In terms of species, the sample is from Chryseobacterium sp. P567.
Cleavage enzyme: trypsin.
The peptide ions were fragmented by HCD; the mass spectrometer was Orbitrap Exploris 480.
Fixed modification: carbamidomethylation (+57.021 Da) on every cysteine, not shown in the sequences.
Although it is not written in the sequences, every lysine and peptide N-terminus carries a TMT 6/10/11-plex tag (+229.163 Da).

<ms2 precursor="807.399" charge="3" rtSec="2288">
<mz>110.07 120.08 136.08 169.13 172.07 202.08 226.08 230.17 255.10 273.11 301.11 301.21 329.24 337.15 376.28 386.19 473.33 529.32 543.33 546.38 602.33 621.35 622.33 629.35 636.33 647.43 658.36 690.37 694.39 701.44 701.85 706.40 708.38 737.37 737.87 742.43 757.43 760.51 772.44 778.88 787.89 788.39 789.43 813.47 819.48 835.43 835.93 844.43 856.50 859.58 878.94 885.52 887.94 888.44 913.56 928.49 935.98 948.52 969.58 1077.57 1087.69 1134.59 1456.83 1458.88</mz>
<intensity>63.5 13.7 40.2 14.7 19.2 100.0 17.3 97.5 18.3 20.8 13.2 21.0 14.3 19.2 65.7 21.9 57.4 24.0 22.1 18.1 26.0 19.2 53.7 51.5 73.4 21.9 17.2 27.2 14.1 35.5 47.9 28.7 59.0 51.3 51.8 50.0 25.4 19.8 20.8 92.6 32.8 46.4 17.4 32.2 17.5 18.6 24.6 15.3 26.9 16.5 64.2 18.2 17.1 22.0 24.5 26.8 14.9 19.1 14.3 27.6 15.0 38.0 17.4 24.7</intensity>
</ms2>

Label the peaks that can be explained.
543.33: b3 +EAI
706.40: b4 +Y
819.48: b5 +L
948.52: b6 +E
1077.57: b7 +E
1134.59: b8 +G
636.33: b9++ +H
701.85: b10++ +M
737.37: b11++ +A
787.89: b12++ +T
844.43: b13++ +I
887.94: b14++ +S
778.88: b12-H2O++
835.43: b13-H2O++
878.94: b14-H2O++
301.11: internal ENG
110.07: H immonium
136.08: Y immonium
230.17: tag ion
737.87: b11++ isotope
788.39: b12++ isotope
835.93: b13-H2O++ isotope
888.44: b14++ isotope

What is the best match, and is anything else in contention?
EAIYLEEGHMATISLENGVD
Match confidence: almost certain
Next best: none